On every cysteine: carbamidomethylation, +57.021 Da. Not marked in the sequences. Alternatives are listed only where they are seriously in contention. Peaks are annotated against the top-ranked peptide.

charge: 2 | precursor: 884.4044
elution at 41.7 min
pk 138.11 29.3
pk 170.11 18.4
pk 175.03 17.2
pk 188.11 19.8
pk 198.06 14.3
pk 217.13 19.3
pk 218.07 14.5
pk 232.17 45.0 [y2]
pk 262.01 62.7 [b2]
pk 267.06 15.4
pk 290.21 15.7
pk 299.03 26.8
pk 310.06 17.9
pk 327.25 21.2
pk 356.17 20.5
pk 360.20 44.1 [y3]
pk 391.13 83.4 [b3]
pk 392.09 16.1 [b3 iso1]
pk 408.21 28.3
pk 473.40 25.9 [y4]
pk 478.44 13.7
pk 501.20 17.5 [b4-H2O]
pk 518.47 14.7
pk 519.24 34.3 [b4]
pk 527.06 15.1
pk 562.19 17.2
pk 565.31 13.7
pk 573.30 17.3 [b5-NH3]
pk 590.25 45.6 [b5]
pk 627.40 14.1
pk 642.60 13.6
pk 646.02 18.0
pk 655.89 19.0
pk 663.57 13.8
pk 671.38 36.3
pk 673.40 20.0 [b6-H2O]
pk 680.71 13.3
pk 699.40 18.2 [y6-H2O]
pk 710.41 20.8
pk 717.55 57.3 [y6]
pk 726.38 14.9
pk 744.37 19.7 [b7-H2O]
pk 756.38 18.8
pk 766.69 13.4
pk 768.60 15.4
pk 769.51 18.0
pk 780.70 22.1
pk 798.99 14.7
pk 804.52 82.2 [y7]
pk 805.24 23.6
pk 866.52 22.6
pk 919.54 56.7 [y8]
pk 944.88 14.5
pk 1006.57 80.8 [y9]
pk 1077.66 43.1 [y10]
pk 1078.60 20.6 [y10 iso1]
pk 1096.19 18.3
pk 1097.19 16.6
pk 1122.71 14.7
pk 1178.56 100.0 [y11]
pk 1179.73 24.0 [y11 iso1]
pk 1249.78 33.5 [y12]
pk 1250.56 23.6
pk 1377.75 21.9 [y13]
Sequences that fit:
1. M[+15.9949]NEQATASDSPFIQGR (secure)
Modifications: oxidation on M1
Elemental formula: C72H114N22O28S
Calculated mass: 1766.7894 Da
Mass error: +2.8 ppm
Precursor neutral mass: 1766.794 Da
Residues the ladder does not order: M1-N2, P11-F12, G15-R16

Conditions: Sampled organism(s): Methylorubrum extorquens PA1. Conditions of this sample: strain: PA1; material: bacterial cells; setting: in planta (Arabidopsis thaliana phyllosphere). Protein cleavage by trypsin. Recorded with HCD fragmentation (instrument: Orbitrap Fusion). Fragments were measured at unit resolution, so match them within 0.5 m/z.